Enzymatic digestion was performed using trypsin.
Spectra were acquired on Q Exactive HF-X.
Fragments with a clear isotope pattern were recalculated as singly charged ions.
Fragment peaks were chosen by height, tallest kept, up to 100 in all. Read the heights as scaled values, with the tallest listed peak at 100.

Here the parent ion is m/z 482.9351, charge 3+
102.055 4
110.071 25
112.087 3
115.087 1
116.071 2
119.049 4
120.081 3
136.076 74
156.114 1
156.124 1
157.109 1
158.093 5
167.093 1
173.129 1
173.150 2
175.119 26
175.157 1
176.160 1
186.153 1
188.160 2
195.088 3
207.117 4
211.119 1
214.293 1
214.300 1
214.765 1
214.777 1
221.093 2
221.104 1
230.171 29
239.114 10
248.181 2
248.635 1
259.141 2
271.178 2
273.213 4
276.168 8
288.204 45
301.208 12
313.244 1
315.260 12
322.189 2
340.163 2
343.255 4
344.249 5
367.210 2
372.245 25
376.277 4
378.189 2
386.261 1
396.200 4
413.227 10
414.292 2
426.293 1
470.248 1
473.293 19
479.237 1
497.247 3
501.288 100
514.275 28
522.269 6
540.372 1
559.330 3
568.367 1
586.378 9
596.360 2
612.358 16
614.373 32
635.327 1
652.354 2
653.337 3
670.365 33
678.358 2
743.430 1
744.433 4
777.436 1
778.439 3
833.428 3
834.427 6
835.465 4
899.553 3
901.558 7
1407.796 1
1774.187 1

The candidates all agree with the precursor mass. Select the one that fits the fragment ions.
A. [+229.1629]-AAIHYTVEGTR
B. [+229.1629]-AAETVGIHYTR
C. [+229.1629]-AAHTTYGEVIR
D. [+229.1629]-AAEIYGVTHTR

D, peptide [+229.1629]-AAEIYGVTHTR. Matched b and y ions per candidate: 4 for A, 5 for B, 4 for C and 12 for D.

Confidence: 99%
Marked peaks: 102.055 [immonium E], 110.071 [immonium H], 112.087 [immonium R-NH3], 136.076 [immonium Y], 157.109 [y(1)-H2O], 158.093 [y(1)-NH3], 175.119 [y(1)], 207.117 [y(3) 2+], 211.119 [internal-TH-CO], 221.093 [internal-YG], 221.104 [internal-TH-H2O], 230.171 [whole tag], 239.114 [internal-TH], 248.635 [y(4)-H2O 2+], 259.141 [y(2)-NH3], 273.213 [a(1)], 276.168 [y(2)], 301.208 [b(1)], 340.163 [internal-THT], 344.249 [a(2)], 372.245 [b(2)], 396.200 [y(3)-NH3], 413.227 [y(3)], 473.293 [a(3)], 497.247 [y(4)-NH3], 501.288 [b(3)], 514.275 [y(4)], 586.378 [a(4)], 596.360 [b(4)-H2O], 614.373 [b(4)], 652.354 [y(6)-H2O], 653.337 [y(6)-NH3], 670.365 [y(6)], 777.436 [b(5)], 833.428 [y(7)]